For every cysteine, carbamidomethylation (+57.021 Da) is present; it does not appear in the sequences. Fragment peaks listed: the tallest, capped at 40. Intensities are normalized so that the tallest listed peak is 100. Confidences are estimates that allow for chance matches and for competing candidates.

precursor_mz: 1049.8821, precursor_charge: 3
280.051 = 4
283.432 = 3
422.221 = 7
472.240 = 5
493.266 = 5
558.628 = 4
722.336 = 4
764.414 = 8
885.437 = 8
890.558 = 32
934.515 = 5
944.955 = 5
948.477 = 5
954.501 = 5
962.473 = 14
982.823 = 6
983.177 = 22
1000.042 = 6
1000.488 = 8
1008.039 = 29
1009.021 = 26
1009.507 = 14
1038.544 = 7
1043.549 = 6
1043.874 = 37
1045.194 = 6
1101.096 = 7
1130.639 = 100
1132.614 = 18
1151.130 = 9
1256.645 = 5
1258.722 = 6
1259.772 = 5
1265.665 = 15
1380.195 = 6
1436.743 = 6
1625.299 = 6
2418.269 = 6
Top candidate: LSSTTQNNTGKPATSSANQKPVGLTGLATSSK with an M+1 precursor (confidence 75%); alternatively LSSTTQNN[+0.9840]TGKPATSSANQKPVGLTGLATSSK (confidence 10%)
Protein: Integrator complex subunit 12 (INTS12, Q96CB8)
Peak assignments, assuming the first: y4 = 422.221, b5-H2O = 472.240, y5 = 493.266, y8 = 764.414, y10 = 934.515, b19++ = 944.955, b20-NH3++ = 1000.488, y21++ = 1008.039, b20++ = 1009.021, parent-H2O+++ = 1043.549, parent-NH3+++ = 1043.874, y12 = 1130.639, y24++ = 1151.130, y26-NH3++ = 1256.645, y13 = 1258.722

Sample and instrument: Organism(s): Homo sapiens. Sample conditions: run type: fraction series; strain: MHCC97H; material: cells; health: hepatocellular carcinoma; method: Q Exactive, data-dependent LC-MS/MS; fraction: fraction 11. Precursor fragmentation: HCD.